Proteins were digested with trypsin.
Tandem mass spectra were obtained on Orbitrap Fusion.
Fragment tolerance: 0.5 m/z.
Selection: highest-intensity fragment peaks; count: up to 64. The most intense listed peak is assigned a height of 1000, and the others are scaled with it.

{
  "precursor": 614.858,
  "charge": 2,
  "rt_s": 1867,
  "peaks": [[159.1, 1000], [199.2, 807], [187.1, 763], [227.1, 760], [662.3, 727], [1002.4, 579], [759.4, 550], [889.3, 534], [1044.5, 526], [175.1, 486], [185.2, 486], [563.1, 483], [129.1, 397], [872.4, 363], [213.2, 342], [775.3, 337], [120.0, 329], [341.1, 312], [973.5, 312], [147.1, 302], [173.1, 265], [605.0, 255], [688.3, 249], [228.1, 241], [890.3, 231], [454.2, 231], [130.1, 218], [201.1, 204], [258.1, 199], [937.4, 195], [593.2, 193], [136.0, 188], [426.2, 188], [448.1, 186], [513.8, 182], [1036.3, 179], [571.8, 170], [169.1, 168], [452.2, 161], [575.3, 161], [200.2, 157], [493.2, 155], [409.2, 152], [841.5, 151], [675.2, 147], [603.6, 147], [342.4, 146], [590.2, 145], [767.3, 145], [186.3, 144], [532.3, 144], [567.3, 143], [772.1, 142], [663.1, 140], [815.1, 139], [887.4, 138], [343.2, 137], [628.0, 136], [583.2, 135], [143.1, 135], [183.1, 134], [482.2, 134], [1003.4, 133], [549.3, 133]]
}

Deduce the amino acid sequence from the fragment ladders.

The precursor ion (m/z 614.858, charge 2+) has a neutral mass of 1227.701 Da.

The y series goes from the C-terminus, and its starting value is water plus a proton (19.018):
y1 175.1: +156.1 = R
y3 448.1: +273.0 = a mass that would fit C(+57.02) + L/I, or S + W
y4 563.1: +115.0 = D
y5 662.3: +99.2 = V
y6 775.3: +113.0 = L/I
y7 889.3: +114.0 = N
y8 1002.4: +113.1 = L/I
The last y ion falls 226.3 short of MH+, which corresponds to a mass that would fit E + P, or L/I + L/I

b ladder from the N-terminus, baseline proton = 1.007:
b2 227.1: +226.1 = a mass that would fit E + P, or L/I + L/I
b4 454.2: +227.1 = a mass that would fit A + R, or K/Q + V, or L/I + N
b5 567.3: +113.1 = L/I

Reading, N- to C-terminus: [226.1]LNLVD[273.0]R (unresolved stretches are given as masses). I and L are not distinguished.

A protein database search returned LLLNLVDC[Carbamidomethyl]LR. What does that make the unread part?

The gap of 226.1 is LL, calculated 226.168.
The gap of 273.0 is C[Carbamidomethyl]L, calculated 273.115.
Calculated mass 1227.701 Da; observed 1227.701 Da.

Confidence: near certain
Fragment assignments: {"199.2": "a_2", "227.1": "b_2", "662.3": "y_5", "1002.4": "y_8", "889.3": "y_7", "175.1": "y_1", "563.1": "y_4", "775.3": "y_6", "890.3": "y_7 M+1", "454.2": "b_4", "426.2": "a_4", "448.1": "y_3", "567.3": "b_5", "663.1": "y_5 M+1", "1003.4": "y_8 M+1", "549.3": "b_5-H2O"}